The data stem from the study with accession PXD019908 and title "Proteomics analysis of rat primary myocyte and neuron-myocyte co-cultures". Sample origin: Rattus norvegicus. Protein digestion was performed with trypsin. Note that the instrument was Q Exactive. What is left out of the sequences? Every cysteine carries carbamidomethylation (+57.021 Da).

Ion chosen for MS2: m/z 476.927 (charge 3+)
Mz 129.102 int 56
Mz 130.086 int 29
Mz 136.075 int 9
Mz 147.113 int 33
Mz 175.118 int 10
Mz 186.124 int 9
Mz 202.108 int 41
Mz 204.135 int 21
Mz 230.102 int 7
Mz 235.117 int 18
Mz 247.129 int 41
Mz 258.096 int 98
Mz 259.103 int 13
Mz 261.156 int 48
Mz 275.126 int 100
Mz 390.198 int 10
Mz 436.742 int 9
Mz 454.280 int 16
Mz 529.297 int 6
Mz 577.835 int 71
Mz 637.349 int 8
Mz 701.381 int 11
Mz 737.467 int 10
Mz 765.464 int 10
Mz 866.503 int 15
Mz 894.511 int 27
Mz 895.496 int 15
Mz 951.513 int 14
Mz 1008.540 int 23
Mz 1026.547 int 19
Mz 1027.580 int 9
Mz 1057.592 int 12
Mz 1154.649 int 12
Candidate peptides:
#1 HHPSIRPTLEGGK (99%)
Mods: none | Elemental formula: C62H101N21O18 | Matched intensity: 60% | Bonds covered: 7 of 12 | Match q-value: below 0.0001 | Protein: Electron transfer flavoprotein-ubiquinone oxidoreductase, mitochondrial (Etfdh, Q6UPE1) | Species: Rattus norvegicus | Order taken from the database: S4-R6, P7-L9
Annotation:
147.11 → y1
204.14 → y2
261.16 → y3
390.20 → y4
701.38 → y7
1057.59 → y10
529.30 → y10++
1154.65 → y11
577.84 → y11++
275.13 → b2
129.10 → y1-H2O
130.09 → y1-NH3
186.12 → y2-H2O
637.35 → y12-H2O++
247.13 → a2
235.12 → internal HP
454.28 → internal PSIR